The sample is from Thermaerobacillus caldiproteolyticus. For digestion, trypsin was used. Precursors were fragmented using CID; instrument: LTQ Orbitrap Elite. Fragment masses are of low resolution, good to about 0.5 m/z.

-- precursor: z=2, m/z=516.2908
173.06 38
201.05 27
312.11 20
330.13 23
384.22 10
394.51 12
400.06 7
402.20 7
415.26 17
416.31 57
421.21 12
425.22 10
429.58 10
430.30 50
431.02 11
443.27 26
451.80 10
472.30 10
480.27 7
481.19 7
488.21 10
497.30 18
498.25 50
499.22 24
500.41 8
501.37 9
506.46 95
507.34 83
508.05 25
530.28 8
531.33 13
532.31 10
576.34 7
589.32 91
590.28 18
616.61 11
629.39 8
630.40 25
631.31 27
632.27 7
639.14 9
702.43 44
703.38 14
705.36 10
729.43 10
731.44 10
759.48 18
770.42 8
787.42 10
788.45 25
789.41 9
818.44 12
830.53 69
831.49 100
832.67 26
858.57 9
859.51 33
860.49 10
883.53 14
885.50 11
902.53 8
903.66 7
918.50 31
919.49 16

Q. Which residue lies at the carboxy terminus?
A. K = lysine.

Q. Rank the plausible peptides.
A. ISELGNALSK (very high, 99%)

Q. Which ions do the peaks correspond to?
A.
- 532.31: y(5)+
- 589.32: y(6)+
- 702.43: y(7)+
- 831.49: y(8)+
- 416.31: y(8)++
- 918.50: y(9)+
- 201.05: b(2)+
- 330.13: b(3)+
- 443.27: b(4)+
- 885.50: b(9)+
- 312.11: b(3)-H2O+
- 425.22: b(4)-H2O+
- 173.06: a(2)+
- 415.26: a(4)+
- 472.30: a(5)+
- 770.42: a(8)+
- 590.28: y(6)+ 13C
- 703.38: y(7)+ 13C
- 832.67: y(8)+ 13C
- 919.49: y(9)+ 13C

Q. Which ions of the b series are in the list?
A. b2, b3, b4 and b9.

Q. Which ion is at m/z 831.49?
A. The peak at m/z 831.49 belongs to y(8)+, i.e. the last 8 residues (ELGNALSK), charge 1+.

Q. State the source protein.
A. Oligoribonuclease NrnB/cAMP/cGMP phosphodiesterase (DHH superfamily) (HNR31_002596, A0A7V9Z831), residues 231 to 240.

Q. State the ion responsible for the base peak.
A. The ion observed at m/z 831.49 is y(8)+. It represents the last 8 residues (ELGNALSK), charge 1+.